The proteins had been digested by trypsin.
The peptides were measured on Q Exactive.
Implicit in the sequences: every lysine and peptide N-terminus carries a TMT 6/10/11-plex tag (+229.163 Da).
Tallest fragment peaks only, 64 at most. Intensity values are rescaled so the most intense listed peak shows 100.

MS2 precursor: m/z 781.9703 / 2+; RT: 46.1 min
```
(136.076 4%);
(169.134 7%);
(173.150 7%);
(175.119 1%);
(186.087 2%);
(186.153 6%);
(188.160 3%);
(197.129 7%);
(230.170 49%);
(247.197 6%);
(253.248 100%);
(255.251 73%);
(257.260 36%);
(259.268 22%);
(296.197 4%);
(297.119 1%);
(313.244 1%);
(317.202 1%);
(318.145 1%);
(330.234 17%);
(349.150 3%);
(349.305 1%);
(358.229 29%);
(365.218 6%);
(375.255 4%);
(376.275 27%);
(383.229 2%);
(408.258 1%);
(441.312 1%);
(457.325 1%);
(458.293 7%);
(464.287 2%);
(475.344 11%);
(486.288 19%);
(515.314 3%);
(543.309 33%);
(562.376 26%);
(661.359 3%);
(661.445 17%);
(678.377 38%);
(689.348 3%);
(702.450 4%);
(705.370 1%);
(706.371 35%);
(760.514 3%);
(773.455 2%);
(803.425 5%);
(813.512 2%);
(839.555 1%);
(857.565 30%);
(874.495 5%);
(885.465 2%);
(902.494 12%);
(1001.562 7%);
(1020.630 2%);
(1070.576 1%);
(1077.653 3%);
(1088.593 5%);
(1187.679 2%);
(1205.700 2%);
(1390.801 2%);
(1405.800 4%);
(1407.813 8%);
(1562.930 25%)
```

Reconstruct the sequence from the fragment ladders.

The precursor, m/z 781.9703 with charge state 2+, has neutral mass 1561.926 Da.

The y ions, taken from the C-terminus, build up from water plus a proton (19.018):
y1 376.275: +357.257 = K(+229.16)
y2 475.344: +99.069 = V
y3 562.376: +87.032 = S
y4 661.445: +99.069 = V
y5 760.514: +99.069 = V
y6 857.565: +97.051 = P
y7 1020.630: +163.065 = Y
y8 1077.653: +57.023 = G
y9 1205.700: +128.047 = Q
Remainder from the last y ion to MH+: 357.23 = Q with the terminal +229.16

b ladder, starting at 1.007 for a proton, read from the N-terminus:
b1 358.229: +357.222 = Q with the terminal +229.16
b2 486.288: +128.059 = Q
b3 543.309: +57.021 = G
b4 706.371: +163.062 = Y
b5 803.425: +97.054 = P
b6 902.494: +99.069 = V
b7 1001.562: +99.068 = V
b8 1088.593: +87.031 = S
Whole peptide (MH+, less water) minus the last b ion: 456.33 = a gap (could be K(+229.16) + V, in either order)

The peptide that matches is QQGYPVVSVK, with a calculated mass of 1561.923 Da.

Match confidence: very high
Annotated peaks: y1 (376.275) | y2 (475.344) | y3 (562.376) | y4 (661.445) | y5 (760.514) | y6 (857.565) | y7 (1020.630) | y8 (1077.653) | y9 (1205.700) | b1 (358.229) | b2 (486.288) | b3 (543.309) | b4 (706.371) | b5 (803.425) | b6 (902.494) | b7 (1001.562) | b8 (1088.593) | y6-H2O (839.555) | b4-NH3 (689.348) | b6-NH3 (885.465) | b8-H2O (1070.576) | a1 (330.234) | a2 (458.293) | a3 (515.314) | a4 (678.377) | a6 (874.495) | parent-NH3 2+ (773.455) | parent (1562.930) | PV-CO internal (169.134) | QG internal (186.087) | PV internal (197.129) | PVV internal (296.197) | GYP internal (318.145) | QGY internal (349.150) | PVVS internal (383.229) | imm. Y (136.076) | tag ion (230.170)